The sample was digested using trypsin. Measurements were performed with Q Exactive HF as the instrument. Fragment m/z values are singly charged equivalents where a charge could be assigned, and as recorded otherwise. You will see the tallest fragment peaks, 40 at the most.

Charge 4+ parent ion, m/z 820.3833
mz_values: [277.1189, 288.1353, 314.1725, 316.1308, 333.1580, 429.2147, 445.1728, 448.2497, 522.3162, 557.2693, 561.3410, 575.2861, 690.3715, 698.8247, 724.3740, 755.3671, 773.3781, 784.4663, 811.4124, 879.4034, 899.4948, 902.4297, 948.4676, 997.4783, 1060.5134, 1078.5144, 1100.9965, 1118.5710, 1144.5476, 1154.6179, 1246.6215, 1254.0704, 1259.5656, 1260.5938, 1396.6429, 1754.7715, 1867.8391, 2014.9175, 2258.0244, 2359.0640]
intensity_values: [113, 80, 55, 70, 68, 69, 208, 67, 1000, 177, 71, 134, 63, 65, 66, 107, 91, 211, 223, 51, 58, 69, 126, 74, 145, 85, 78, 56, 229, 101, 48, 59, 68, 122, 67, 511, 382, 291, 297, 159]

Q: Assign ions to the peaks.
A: y4 (522.3162), y6 (724.3740), y7 (811.4124), y8 (997.4783), y9 (1144.5476), y10 (1259.5656), y11 (1396.6429), y11++ (698.8247), y14 (1754.7715), y15 (1867.8391), y16 (2014.9175), y17++ (1100.9965), y18 (2258.0244), y19 (2359.0640), b3 (333.1580), b5 (575.2861), b7 (773.3781), b10 (1078.5144), b3-NH3 (316.1308), b4-NH3 (445.1728), b5-H2O (557.2693), b7-H2O (755.3671), b8-H2O (902.4297), b10-H2O (1060.5134), int(FE) (277.1189)

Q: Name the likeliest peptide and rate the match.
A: QGFELPTFTGWFLGWDHDFWSSDPLHR
Conf.: 99%

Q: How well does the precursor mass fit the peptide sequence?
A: Calculated m/z: 820.3834; error: -0.2 ppm.